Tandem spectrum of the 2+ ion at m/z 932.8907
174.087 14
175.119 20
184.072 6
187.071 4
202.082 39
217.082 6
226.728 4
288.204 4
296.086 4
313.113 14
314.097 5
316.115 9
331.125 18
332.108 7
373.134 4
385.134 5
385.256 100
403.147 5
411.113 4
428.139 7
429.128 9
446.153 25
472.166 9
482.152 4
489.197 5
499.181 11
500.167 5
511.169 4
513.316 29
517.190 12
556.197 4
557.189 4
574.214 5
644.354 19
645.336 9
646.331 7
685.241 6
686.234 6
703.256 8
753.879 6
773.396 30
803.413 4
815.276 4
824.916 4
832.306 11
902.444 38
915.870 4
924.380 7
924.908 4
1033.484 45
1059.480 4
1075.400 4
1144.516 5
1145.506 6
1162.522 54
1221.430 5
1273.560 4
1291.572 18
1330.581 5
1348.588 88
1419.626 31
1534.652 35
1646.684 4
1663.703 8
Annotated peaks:
y1	175.119
y2	288.204
y3	385.256
y4	513.316
y5	644.354
y6	773.396
y7	902.444
y8	1033.484
y9	1162.522
y10	1291.572
y11	1348.588
y12	1419.626
y13	1534.652
y14	1663.703
b2	202.082
b3	331.125
b4	446.153
b5	517.190
b6	574.214
b7	703.256
b8	832.306
b11	1221.430
y9-18	1144.516
y9-17	1145.506
y10-18	1273.560
y11-18	1330.581
y14-17	1646.684
b2-18	184.072
b3-18	313.113
b3-17	314.097
b4-18	428.139
b4-17	429.128
b5-18	499.181
b5-17	500.167
b6-18	556.197
b6-17	557.189
b7-18	685.241
b7-17	686.234
b8-17	815.276
a2	174.087
a5	489.197
precursor-17^2+	924.380
int(DA)	187.071
int(SE)	217.082
int(EDA)	316.115
int(SED)	332.108
int(EDAG)	373.134
int(SEDA)	403.147
Sequence: NSEDAGEEMEEMQPLR, confident
Modifications: none
Intensity explained: 91%
From protein: Sialin (WBGene00276448, A0A2A6CHK6)
Protein positions: 513-528
Observed mass: 1863.767 Da
Order not fixed by the main ion series: N1-S2

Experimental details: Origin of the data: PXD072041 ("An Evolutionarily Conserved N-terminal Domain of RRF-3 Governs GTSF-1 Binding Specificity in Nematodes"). Organisms in this study: Caenorhabditis briggsae and Pristionchus pacificus. Sample conditions: material: whole animals (gravid adults); genotype: wild type; treatment: IgG control (rabbit IgG); time: adult; extract: immunoprecipitation. The enzyme used for digestion was trypsin. MS2 spectra: HCD, acquired on Q Exactive Plus.